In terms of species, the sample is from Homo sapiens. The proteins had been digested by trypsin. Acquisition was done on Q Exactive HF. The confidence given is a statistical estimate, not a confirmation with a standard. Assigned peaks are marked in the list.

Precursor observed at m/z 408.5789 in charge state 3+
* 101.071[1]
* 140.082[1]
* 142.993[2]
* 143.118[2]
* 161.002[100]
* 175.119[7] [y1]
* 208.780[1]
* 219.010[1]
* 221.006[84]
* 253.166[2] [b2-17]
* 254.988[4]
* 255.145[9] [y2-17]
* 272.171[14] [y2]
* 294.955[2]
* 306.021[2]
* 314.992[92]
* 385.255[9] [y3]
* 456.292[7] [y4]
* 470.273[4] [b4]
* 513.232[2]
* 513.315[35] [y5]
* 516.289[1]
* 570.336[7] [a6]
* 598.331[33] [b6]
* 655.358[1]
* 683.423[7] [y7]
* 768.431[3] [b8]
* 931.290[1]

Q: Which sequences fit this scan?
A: LRAEAGLGALPR (confident, 99%)

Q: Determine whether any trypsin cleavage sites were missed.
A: Missed sites: 1, after R2.